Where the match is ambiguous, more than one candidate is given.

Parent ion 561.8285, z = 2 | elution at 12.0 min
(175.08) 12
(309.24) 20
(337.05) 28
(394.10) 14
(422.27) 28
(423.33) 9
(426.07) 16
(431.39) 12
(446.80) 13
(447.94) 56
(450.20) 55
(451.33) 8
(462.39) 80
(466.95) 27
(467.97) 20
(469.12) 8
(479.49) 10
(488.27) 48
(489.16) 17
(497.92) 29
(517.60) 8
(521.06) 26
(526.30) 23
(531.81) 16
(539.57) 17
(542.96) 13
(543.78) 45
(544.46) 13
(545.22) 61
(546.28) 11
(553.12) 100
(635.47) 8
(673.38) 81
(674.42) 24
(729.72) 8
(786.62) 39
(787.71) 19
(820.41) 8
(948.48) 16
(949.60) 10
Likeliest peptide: AGAHLK(cam)GGAKR [medium]; or AGAHLKGGAK(cam)R [very low]
The doubt is over which residue is modified.
Matched peaks for the leading candidate: 175.08 -> y1, 337.05 -> b4, 431.39 -> y4, 450.20 -> b5, 451.33 -> b5 M+1, 462.39 -> y8(2+), 488.27 -> y5, 489.16 -> y5 M+1, 497.92 -> y9(2+), 526.30 -> y10(2+), 553.12 -> parent-18(2+), 635.47 -> b6, 673.38 -> y6, 674.42 -> y6 M+1, 786.62 -> y7, 787.71 -> y7 M+1, 820.41 -> b9, 948.48 -> b10, 949.60 -> b10 M+1

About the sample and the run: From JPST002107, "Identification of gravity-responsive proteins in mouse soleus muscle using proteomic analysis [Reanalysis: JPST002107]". The sample material stems from Mus musculus. Protease used: trypsin. MS instrument: LTQ Orbitrap Elite | fragmentation: CID. Fragment m/z values are accurate only to about 0.5.